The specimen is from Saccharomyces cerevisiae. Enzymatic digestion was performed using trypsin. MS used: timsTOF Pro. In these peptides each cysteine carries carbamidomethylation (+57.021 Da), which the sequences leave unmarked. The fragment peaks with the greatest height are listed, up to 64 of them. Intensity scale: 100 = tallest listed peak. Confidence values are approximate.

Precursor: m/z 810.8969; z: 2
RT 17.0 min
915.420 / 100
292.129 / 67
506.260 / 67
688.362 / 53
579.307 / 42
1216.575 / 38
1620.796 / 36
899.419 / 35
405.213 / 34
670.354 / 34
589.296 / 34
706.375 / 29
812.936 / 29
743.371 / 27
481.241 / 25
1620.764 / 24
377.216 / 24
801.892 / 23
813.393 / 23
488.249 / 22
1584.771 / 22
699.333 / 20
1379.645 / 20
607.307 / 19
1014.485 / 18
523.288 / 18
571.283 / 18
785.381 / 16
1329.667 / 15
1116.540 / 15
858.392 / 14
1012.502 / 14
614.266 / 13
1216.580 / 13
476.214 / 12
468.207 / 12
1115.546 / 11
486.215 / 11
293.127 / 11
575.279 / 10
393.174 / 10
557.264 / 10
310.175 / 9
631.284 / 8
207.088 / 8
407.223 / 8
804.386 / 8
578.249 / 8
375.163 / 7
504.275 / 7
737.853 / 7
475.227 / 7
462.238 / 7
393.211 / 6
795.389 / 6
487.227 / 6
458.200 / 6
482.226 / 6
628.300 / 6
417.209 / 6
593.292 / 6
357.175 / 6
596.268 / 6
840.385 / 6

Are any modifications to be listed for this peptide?
No, none.

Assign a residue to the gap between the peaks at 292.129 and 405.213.
The residue matching the gap of 113.084 is leucine or isoleucine (L/I), residue mass 113.084.

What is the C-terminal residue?
K, lysine.

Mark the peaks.
292.13 [b_3], 310.18 [y_2], 377.22 [a_4], 405.21 [b_4], 481.24 [y_4], 488.25 [b_5-H2O], 506.26 [b_5], 589.30 [b_6-H2O], 607.31 [b_6], 688.36 [b_7-H2O], 706.38 [b_7], 743.37 [y_6], 801.89 [parent-H2O^2+], 840.39 [y_7-H2O], 858.39 [y_7], 915.42 [y_8], 1014.49 [y_9], 1216.58 [y_11], 1329.67 [y_12], 1620.80 [parent]

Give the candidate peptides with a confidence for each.
#1 GAYITTVGDYVGNYK (99%)

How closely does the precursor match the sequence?
Referenced to the computed m/z of 810.8988, the error is -2.4 ppm.

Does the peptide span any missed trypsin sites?
The peptide contains none.

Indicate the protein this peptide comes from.
Protein AST2 (AST2, P39945), residues 322 to 336.

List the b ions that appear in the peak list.
b3, b4, b5, b6 and b7.